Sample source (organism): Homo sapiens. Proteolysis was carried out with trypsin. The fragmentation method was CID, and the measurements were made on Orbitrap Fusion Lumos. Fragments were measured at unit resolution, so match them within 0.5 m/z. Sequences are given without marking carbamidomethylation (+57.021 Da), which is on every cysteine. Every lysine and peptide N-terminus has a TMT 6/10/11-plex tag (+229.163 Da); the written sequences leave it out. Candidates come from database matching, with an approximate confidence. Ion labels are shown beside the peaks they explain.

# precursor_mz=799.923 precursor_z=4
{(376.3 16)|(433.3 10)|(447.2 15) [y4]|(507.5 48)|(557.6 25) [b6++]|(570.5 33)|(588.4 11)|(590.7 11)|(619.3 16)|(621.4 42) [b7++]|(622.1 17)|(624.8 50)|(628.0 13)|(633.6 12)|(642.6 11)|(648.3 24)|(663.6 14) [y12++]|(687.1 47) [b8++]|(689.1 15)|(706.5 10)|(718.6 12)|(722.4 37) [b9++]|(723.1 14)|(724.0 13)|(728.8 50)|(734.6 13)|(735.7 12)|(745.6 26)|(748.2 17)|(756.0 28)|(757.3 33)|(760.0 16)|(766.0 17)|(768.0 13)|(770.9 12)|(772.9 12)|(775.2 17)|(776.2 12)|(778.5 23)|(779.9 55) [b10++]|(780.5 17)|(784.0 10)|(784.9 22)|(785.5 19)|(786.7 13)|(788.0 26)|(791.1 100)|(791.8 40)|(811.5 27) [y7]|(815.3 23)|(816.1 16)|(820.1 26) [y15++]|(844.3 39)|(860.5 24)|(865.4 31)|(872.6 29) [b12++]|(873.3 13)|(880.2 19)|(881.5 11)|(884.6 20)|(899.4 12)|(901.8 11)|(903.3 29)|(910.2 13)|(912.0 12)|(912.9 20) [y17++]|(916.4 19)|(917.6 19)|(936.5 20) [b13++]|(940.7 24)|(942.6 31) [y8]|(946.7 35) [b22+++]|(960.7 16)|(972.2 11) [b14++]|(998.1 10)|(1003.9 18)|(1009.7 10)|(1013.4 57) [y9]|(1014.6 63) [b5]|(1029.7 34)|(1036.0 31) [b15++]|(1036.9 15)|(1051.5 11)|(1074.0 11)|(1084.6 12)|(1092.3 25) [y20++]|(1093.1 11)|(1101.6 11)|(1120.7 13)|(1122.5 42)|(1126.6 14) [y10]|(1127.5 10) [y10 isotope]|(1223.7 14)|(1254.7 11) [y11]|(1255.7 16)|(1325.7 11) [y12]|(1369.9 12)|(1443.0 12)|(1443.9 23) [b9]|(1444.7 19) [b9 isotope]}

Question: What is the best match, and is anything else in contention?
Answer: KENALVQMADANQAQLAMNHLSGQR (confident, 99%)

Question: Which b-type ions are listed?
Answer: b5, b6, b7, b8, b9, b10, b12, b13, b14, b15 and b22.

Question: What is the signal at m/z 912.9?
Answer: Ion y17++ is the peak at m/z 912.9: the last 17 residues (ADANQAQLAMNHLSGQR), charge 2+.